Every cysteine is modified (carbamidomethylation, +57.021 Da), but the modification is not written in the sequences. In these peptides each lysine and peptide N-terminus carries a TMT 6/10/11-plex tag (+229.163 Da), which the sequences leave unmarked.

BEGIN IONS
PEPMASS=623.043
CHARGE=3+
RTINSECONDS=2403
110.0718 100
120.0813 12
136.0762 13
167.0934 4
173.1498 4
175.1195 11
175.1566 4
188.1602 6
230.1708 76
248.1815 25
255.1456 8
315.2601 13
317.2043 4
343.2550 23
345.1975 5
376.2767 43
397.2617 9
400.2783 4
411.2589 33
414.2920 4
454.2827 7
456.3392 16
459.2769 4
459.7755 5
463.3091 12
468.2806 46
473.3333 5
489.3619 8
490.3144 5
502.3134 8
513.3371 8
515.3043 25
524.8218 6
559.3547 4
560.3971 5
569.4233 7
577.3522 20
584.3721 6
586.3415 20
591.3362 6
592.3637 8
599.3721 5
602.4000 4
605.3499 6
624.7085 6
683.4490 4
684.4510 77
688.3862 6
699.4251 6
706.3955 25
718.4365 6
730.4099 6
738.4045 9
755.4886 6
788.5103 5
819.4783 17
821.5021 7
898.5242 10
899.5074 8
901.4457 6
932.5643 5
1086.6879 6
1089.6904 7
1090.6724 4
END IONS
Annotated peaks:
m/z 376.28: y_1 +K
m/z 463.31: y_2 +S
m/z 577.35: y_3 +N
m/z 706.40: y_4 +E
m/z 819.48: y_5 +L
m/z 932.56: y_6 +L
m/z 343.26: b_1 +L
m/z 456.34: b_2 +I
m/z 569.42: b_3 +L
m/z 684.45: b_4 +D
m/z 411.26: b_5^2+ +H
m/z 468.28: b_6^2+ +N
m/z 524.82: b_7^2+ +L
m/z 688.39: y_4-H2O
m/z 459.28: b_6-H2O^2+
m/z 315.26: a_1
m/z 110.07: immonium H
m/z 230.17: whole tag
Hits:
  LILDHNLLENSK (secure)
Calculated monoisotopic mass: 1866.0980 Da
Bond coverage: 11 of 11
Organism: Homo sapiens
Stretches of unproven order: none

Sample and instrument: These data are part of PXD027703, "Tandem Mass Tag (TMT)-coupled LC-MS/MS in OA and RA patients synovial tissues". Material from Homo sapiens was analysed. Sample details: run type: fraction series; material: synovial tissue; mixed groups: rheumatoid arthritis pools and osteoarthritis pools; extract: high pH reversed-phase peptide fraction. Protease for the digest: trypsin. Instrument used: Q Exactive. Fragmentation used: HCD.